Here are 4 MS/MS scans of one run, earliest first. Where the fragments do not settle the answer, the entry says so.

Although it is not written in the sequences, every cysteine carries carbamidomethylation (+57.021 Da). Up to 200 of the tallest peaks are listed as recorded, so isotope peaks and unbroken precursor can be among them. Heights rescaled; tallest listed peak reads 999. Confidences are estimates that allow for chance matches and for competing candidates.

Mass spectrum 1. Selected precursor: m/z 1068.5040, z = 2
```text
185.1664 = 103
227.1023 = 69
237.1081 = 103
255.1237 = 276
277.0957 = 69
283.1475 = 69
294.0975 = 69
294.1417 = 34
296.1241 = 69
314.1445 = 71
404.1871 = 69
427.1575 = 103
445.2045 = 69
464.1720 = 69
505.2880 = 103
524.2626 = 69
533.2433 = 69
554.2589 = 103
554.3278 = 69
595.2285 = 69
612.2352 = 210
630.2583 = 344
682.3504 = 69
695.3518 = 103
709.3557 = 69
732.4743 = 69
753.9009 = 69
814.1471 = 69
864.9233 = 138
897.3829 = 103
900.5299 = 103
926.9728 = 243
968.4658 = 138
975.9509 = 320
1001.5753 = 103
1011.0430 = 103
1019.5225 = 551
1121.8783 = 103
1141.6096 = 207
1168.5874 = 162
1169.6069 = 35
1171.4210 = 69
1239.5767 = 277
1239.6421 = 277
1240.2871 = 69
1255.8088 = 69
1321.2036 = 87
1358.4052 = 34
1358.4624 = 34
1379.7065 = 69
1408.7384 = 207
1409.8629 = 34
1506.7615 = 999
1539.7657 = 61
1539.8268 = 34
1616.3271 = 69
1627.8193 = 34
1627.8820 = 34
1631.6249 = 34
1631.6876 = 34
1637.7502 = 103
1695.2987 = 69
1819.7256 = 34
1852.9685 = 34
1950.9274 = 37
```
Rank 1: NAPESMPAVAS(+79.97)TPANLSTAVK (60%); alternatively NAPESMPAVAST(+79.97)PANLSTAVK (20%); alternatively NAPESMPAVASTPANLS(+79.97)TAVK (5%); alternatively none of these (15%)
The doubt is over which residue is modified.
Ion assignments (best match): 227.1023 internal PE, 505.2880 y5, 612.2352 b6-18, 630.2583 b6, 900.5299 y9, 926.9728 y19-98^2+, 968.4658 b10, 975.9509 y19^2+, 1001.5753 y10, 1019.5225 prec-98^2+, 1141.6096 y12-98, 1239.5767 y12, 1506.7615 y15, 1539.8268 y16-98, 1631.6876 b16, 1852.9685 y19-98, 1950.9274 y19

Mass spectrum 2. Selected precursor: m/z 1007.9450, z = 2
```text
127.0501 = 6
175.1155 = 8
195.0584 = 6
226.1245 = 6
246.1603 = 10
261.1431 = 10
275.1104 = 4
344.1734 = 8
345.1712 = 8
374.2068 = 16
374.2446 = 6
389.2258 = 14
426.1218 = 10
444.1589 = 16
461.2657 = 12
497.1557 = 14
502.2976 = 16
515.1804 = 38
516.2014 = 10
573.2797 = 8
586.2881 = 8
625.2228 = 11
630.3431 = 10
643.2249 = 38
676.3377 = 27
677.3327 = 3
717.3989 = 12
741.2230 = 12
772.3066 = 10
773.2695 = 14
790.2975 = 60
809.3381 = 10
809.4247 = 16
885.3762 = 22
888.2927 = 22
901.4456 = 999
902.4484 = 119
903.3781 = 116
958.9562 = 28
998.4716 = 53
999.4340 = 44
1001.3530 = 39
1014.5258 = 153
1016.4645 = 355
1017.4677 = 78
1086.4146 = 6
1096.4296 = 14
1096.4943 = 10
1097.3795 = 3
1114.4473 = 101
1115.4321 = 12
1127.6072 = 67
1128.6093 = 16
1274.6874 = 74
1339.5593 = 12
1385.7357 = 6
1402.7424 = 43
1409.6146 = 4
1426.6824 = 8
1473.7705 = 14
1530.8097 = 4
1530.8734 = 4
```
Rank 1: S(+79.97)DDSGAQFLIPQSQSGAAR (80%); alternatively SDDS(+79.97)GAQFLIPQSQSGAAR (10%)
The doubt is over which residue is modified.
Ion assignments (best match): 246.1603 y2, 374.2446 internal FLI, 515.1804 b6-98, 643.2249 b7-98, 676.3377 y7, 741.2230 b7, 790.2975 b8-98, 809.4247 y16^2+, 888.2927 b8, 901.4456 y9, 902.4484 y9 13C, 903.3781 b9-98, 958.9562 prec-98^2+, 999.4340 prec-17^2+, 1001.3530 b9, 1014.5258 y10, 1016.4645 b10-98, 1017.4677 b10-98 13C, 1096.4296 b10-18, 1114.4473 b10, 1127.6072 y11, 1128.6093 y11 13C, 1274.6874 y12, 1339.5593 b12, 1385.7357 y13-17, 1402.7424 y13, 1473.7705 y14, 1530.8097 y15

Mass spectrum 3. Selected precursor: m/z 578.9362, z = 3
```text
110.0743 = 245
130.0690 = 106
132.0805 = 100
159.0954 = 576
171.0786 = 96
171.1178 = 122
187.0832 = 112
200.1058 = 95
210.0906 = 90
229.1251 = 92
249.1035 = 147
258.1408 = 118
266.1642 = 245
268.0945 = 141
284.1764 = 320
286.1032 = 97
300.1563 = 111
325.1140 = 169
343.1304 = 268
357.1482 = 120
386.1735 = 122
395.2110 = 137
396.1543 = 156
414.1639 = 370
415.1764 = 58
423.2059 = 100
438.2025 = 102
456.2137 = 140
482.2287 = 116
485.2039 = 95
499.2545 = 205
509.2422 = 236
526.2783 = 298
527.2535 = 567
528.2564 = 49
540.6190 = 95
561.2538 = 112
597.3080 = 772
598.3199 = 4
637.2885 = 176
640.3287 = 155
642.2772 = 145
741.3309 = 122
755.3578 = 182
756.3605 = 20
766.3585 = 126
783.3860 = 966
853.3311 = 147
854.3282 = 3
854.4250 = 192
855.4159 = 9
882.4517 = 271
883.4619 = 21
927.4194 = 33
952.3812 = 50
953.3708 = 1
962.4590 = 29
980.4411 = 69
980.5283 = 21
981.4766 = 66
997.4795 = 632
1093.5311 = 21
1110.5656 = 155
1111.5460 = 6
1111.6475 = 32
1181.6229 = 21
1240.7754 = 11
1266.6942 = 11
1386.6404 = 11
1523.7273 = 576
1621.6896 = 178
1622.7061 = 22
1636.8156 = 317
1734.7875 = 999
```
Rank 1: IGST(+79.97)DAIDVWANQHK (60%); alternatively IGS(+79.97)TDAIDVWANQHK (30%)
The doubt is over which residue is modified.
Ion assignments (best match): 258.1408 b3, 284.1764 y2, 300.1563 internal DAI, 395.2110 y3-17, 456.2137 b5-98, 499.2545 y8^2+, 509.2422 y4-17, 526.2783 y4, 527.2535 b6-98, 528.2564 b6-98 13C, 597.3080 y5, 640.3287 b7-98, 755.3578 b8-98, 756.3605 b8-98 13C, 766.3585 y6-17, 783.3860 y6, 853.3311 b8, 854.3282 b8 13C, 854.4250 b9-98, 882.4517 y7, 883.4619 y7 13C, 952.3812 b9, 980.4411 y8-17, 997.4795 y8, 1093.5311 y9-17, 1110.5656 y9, 1111.5460 b11-98, 1181.6229 y10, 1523.7273 y14-98, 1621.6896 y14, 1622.7061 y14 13C, 1734.7875 prec

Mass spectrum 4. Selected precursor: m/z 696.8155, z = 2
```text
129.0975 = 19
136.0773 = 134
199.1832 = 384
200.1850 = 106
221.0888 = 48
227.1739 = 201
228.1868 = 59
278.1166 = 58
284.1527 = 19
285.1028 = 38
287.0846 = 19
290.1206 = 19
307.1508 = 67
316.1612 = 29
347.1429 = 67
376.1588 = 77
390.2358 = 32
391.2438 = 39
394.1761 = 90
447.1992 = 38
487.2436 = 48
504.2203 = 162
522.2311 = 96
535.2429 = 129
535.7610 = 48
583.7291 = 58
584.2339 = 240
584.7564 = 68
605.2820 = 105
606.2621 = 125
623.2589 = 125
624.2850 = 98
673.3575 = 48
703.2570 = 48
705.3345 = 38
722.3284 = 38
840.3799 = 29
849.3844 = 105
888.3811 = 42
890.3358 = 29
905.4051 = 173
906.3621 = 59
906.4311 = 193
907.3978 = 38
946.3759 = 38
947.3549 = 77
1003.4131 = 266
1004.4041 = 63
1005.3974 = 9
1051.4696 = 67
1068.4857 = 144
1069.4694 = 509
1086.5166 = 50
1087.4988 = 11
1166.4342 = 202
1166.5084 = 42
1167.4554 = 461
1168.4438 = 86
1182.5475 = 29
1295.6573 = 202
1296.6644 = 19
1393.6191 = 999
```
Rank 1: IIYGGSVT(+79.97)GASCK (50%); alternatively IIYGGSVTGAS(+79.97)CK (25%); alternatively IIYGGS(+79.97)VTGASCK (20%)
The doubt is over which residue is modified.
Ion assignments (best match): 136.0773 Y immonium, 199.1832 a2, 200.1850 a2 13C, 227.1739 b2, 290.1206 y2-17, 376.1588 y3-18, 390.2358 b3, 394.1761 y3, 447.1992 y4-18, 504.2203 y5-18, 522.2311 y5, 583.7291 y11^2+, 605.2820 y6-98, 703.2570 y6, 905.4051 y10-98, 946.3759 y9, 1068.4857 b11-18, 1166.4342 y11

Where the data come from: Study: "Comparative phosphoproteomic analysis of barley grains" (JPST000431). Proteins were subjected to digestion with trypsin. For these measurements the instrument was TripleTOF 5600.